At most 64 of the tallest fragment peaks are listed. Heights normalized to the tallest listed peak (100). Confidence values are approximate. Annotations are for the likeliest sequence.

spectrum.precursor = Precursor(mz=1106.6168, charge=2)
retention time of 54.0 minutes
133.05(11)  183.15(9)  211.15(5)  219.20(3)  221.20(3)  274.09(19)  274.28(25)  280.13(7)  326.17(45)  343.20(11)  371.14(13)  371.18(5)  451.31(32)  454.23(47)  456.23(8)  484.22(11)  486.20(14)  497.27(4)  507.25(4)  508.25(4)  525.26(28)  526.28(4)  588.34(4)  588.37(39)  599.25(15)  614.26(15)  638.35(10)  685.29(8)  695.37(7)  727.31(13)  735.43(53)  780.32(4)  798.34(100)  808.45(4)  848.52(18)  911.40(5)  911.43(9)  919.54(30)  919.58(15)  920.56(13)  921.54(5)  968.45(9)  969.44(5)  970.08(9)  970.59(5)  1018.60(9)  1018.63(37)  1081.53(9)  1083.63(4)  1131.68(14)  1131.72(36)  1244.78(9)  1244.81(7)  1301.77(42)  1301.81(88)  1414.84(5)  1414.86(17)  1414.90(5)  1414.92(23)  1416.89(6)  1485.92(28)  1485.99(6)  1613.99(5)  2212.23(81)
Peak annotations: 211.15 -> int PL, 274.09 -> b2, 371.14 -> b3, 371.18 -> int C[Carbamidomethyl]PL, 451.31 -> y1, 454.23 -> int PLDQ, 456.23 -> a4, 484.22 -> b4, 486.20 -> int C[Carbamidomethyl]PLD, 525.26 -> int PLDQA, 588.37 -> y2, 599.25 -> b5, 638.35 -> int PLDQAI, 727.31 -> b6, 735.43 -> y3, 780.32 -> b7-H2O, 798.34 -> b7, 848.52 -> y4, 911.43 -> b8, 919.58 -> y5, 968.45 -> b9, 970.08 -> y15²⁺, 1018.63 -> y6, 1081.53 -> b10, 1131.72 -> y7, 1244.81 -> y8, 1301.81 -> y9, 1414.92 -> y10, 1485.92 -> y11, 1613.99 -> y12, 2212.23 -> precursor
Peptide matches:
1. [Acetyl]-AC[Carbamidomethyl]PLDQAIGLLVAIFHK[iTRAQ8plex] - firm, 99%
Modifications: acetylation on the N-terminus, carbamidomethylation on C2 and an iTRAQ 8-plex tag on K17
Calculated monoisotopic mass: 2211.2393 Da
Error: -9.1 ppm
Share of listed intensity explained: 70%
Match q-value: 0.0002
Protein: Protein S100 (S100A6, A0ABI7WQN5)
Residues: 2-18
Precursor neutral mass: 2211.219 Da

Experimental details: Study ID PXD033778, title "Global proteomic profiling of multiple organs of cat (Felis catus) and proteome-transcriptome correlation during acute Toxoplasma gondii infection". In terms of species, the sample is from Felis catus. Sample conditions: time: 7 days post-infection. The digest was prepared with trypsin. Tandem mass spectra were obtained on TripleTOF 5600.